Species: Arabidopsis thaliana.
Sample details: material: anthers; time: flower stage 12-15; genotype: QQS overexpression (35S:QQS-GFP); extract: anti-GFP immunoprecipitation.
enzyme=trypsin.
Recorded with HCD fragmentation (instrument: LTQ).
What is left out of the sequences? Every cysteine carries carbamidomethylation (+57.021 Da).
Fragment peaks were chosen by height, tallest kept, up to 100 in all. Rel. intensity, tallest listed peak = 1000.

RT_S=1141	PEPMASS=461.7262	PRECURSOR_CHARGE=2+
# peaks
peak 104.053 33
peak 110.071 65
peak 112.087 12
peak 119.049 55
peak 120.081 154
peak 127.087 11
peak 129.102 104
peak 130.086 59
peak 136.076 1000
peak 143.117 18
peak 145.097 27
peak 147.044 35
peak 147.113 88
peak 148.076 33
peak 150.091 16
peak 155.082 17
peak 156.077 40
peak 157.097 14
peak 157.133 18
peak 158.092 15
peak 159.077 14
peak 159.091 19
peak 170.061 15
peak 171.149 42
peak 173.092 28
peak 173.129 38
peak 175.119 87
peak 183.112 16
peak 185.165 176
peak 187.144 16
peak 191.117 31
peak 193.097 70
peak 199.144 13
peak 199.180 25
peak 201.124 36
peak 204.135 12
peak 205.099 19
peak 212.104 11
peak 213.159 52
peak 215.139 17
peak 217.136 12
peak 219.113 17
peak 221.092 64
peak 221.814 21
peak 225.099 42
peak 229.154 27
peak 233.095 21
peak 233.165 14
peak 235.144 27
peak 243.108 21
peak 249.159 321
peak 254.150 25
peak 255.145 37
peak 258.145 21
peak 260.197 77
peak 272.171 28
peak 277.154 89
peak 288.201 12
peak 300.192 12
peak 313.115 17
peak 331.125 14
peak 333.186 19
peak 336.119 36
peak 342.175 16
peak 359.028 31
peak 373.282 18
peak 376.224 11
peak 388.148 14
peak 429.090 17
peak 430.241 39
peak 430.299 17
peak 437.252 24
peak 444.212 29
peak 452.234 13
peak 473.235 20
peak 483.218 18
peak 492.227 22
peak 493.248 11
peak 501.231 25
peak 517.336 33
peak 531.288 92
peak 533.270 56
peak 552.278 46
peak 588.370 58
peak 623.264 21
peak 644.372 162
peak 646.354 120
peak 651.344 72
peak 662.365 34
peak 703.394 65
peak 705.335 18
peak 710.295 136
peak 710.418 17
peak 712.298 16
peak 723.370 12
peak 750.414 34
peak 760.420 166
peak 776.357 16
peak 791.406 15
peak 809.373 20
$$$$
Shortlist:
1) LVSMAMDR - very likely, 90%
Mods: none; Molecular formula: C37H67N11O12S2; Calculated monoisotopic mass: 921.4412 Da; Matched intensity: 11%; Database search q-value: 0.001; Precursor neutral mass: 921.438 Da; Order not fixed by the main ion series: L1-V2, A5-D7
Fragment assignments:
ion	m/z
imm. M	104.053
imm. R-NH3	112.087
y1-NH3	158.092
y1	175.119
a2	185.165
b2	213.159
b3	300.192
y4	492.227
y5	623.264
y6	710.295
Probably mixed in: YGDASGILK, 2+, precursor 462.24. Ions: y1 147.113, b2 221.092, y2 260.197, b3 336.119, y3 373.282, y4 430.299, y5 517.336, y6 588.370, y7 703.394, y8 760.420